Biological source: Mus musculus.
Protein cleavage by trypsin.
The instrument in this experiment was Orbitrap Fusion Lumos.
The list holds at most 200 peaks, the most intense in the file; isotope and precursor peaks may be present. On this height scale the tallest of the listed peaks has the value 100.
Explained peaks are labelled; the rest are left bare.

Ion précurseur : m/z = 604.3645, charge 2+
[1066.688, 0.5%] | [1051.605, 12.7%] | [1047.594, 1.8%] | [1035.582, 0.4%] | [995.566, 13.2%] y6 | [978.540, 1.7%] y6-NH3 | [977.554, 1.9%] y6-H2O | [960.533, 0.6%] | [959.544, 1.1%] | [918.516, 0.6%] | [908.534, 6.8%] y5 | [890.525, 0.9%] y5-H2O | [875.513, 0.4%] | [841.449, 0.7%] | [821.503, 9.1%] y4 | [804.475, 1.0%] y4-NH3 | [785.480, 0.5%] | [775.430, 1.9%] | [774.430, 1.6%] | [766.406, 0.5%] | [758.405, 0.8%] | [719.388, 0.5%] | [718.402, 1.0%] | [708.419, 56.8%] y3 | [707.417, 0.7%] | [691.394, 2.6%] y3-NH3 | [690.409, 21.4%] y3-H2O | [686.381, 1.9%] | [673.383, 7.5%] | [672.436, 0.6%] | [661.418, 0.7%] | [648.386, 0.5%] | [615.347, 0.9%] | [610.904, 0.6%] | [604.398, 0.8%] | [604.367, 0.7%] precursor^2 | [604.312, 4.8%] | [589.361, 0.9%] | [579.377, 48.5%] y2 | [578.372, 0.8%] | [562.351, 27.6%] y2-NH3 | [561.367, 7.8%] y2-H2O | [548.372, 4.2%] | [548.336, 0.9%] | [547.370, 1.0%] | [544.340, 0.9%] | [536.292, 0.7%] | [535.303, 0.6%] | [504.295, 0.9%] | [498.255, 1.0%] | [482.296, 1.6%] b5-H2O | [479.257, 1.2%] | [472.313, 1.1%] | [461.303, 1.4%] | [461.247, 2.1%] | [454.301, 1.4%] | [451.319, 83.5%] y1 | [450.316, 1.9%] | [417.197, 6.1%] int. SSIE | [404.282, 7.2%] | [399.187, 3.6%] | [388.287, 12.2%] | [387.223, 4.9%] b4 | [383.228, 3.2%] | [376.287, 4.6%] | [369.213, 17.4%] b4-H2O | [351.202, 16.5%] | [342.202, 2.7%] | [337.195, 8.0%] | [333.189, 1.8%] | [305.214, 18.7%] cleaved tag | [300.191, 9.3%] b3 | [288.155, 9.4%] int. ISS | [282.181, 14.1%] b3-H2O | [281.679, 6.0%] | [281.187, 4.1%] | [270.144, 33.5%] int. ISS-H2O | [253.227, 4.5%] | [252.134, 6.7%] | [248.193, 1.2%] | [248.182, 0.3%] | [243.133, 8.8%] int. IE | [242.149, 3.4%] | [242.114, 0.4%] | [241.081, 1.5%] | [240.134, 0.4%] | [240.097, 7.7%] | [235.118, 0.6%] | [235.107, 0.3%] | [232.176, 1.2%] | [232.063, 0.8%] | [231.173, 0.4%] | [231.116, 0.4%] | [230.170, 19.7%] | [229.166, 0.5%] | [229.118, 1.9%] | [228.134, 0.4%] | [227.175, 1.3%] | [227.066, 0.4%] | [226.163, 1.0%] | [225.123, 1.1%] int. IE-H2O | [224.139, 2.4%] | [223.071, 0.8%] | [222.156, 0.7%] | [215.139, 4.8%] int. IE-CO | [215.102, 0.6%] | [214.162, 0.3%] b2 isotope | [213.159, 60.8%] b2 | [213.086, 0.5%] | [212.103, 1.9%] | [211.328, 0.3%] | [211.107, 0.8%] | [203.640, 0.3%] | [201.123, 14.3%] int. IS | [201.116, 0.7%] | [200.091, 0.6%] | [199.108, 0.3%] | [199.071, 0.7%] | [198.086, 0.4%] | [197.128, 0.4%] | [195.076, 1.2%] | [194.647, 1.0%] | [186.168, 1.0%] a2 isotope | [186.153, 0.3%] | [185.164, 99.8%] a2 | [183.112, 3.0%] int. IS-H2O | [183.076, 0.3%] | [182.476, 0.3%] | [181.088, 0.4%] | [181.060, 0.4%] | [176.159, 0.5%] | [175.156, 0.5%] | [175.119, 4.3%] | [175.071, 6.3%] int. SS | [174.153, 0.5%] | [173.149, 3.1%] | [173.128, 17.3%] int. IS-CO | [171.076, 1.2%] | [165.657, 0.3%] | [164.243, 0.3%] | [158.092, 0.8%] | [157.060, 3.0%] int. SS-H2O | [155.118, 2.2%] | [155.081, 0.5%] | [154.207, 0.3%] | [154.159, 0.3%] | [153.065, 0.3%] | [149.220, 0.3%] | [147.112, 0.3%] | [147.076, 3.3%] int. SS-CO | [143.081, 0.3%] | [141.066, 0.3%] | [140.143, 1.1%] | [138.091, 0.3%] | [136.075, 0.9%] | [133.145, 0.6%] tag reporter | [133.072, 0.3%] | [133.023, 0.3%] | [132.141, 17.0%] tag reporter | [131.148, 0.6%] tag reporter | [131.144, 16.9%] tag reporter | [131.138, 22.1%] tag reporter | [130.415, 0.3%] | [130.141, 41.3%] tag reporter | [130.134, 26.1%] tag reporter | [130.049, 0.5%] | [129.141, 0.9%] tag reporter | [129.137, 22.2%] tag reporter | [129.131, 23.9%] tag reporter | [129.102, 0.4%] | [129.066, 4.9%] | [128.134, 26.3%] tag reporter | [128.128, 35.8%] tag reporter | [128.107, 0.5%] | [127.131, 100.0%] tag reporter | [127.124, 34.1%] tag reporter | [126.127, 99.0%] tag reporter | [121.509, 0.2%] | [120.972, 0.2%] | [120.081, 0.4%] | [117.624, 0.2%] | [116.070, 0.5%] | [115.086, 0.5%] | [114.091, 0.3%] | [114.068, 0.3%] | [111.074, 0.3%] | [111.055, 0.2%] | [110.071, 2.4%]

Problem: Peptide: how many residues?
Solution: 8 residues in total.

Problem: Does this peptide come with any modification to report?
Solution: Yes, a TMTpro tag on K8.

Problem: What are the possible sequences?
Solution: VISSIEQK[+304.2071]
Reliability: 95%
Next best: none found

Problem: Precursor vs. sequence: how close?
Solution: Expected m/z 604.3645; deviation 0.0 ppm.

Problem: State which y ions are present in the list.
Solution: y1, y2, y3, y4, y5 and y6.

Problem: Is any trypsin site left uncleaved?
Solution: Missed cleavages: none.

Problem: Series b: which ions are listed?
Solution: b2, b3 and b4.